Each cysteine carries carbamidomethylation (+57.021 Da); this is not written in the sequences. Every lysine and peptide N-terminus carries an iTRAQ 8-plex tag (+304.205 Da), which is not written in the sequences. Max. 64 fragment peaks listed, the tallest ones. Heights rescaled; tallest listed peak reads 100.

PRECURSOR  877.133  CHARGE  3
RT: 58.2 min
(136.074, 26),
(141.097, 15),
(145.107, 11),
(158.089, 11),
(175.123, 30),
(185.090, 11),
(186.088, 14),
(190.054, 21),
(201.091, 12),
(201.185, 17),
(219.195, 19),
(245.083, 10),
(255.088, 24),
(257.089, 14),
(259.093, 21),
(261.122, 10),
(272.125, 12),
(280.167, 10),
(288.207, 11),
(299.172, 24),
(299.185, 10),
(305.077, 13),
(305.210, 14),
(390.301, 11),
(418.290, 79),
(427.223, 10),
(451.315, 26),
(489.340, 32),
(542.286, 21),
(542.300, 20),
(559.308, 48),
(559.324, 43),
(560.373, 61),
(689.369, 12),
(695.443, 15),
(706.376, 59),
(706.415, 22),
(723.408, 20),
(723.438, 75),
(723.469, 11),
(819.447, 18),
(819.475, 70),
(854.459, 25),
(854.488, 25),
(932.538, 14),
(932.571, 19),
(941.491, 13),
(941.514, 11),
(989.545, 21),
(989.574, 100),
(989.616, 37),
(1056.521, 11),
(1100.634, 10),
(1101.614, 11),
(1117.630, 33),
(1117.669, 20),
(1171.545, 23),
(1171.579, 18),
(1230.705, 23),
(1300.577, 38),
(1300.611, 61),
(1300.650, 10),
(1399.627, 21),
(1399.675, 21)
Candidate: LAAYMSDDEVIQGIIFPSISR
Confidence: 99%
Mods: only the fixed ones
Formula: C111[13C]7H189N28[15N]O36S
Theoretical neutral mass: 2628.3776 Da
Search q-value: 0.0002
Measured neutral mass: 2628.377 Da
Fragment assignments: 989.57 is y9; 418.29 is b1; 723.44 is b4; 819.48 is y7; 560.37 is b3; 1300.61 is b9; 706.38 is y6; 559.32 is y5; 1117.63 is y10; 489.34 is b2; 136.07 is imm(Y); 854.49 is b5; 299.17 is internal IQG; 1171.55 is b8; 1230.71 is y11; 1399.68 is b10; 542.30 is y5-NH3; 932.57 is y8; 695.44 is a4; 186.09 is internal QG; 689.37 is y6-NH3; 1056.52 is b7; 390.30 is a1; 941.51 is b6; 280.17 is y5^2

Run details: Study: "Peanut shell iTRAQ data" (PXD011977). Species of origin: Arachis hypogaea. Sample details: run type: fraction series; material: shell; extract: high-pH reversed-phase peptide fraction; itraq channels: mixed treatment conditions. The peptides result from digestion with trypsin. Note that the instrument was TripleTOF 5600.